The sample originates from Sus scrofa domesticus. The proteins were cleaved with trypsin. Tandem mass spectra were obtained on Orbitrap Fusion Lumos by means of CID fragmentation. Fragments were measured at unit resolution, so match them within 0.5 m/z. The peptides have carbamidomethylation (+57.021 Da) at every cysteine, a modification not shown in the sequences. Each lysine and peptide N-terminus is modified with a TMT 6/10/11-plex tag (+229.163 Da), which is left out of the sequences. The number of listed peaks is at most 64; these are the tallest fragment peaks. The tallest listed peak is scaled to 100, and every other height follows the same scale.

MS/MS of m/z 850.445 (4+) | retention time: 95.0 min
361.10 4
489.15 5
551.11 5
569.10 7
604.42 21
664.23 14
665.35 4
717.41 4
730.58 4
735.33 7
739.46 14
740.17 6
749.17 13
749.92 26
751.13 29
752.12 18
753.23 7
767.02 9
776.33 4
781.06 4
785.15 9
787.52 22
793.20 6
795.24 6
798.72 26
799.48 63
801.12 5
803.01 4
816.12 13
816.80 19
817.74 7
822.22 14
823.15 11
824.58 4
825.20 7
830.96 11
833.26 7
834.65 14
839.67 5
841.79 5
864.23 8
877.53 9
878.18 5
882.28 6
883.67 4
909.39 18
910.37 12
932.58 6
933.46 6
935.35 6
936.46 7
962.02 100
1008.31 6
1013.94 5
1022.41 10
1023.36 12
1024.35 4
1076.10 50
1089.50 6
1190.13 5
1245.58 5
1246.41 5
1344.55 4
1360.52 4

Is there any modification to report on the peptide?
Yes, the peptide is modified: oxidation on M9.

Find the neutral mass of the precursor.
Applying (m/z − 1.00728) × 4 yields 3397.751 Da.

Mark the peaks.
361.10 y2
489.15 y3
604.42 y4
739.46 y13^2+
749.17 b13^2+
751.13 y5
752.12 y5 M+1
798.72 b14^2+
822.22 y6
909.39 y7
910.37 y7 M+1
1022.41 y8
1360.52 b12

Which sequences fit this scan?
1. AALAGGTTM[+15.9949]IIDHVVPEPGTSLLSAFDQWR	very high, 99%

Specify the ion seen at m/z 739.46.
m/z 739.46 is due to y13^2+, that is, the last 13 residues (PGTSLLSAFDQWR), charge 2+.

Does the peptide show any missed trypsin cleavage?
It has none.